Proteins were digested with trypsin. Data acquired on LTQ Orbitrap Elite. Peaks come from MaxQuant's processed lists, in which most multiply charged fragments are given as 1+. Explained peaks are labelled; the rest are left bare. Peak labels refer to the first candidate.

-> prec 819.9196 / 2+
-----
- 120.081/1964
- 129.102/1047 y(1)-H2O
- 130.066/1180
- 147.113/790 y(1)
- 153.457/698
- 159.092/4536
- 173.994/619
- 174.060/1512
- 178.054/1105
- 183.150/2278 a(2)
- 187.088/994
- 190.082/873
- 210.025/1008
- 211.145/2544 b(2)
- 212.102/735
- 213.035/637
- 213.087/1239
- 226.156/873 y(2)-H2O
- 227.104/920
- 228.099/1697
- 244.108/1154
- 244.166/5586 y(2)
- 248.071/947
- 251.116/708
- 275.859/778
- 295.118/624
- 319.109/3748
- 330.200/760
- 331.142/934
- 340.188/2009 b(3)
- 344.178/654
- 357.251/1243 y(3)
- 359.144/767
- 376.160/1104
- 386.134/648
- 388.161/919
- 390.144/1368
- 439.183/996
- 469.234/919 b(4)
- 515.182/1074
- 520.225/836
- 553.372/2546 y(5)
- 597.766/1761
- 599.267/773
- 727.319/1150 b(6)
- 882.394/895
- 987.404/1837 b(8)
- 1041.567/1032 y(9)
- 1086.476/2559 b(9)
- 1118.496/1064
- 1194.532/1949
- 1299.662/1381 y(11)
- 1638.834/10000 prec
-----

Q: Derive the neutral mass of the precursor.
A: The expression (m/z − 1.00728) × 2 evaluates to 1637.825 Da.

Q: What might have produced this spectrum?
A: PLEEEEMEVPVLPK
Estimated confidence: 99%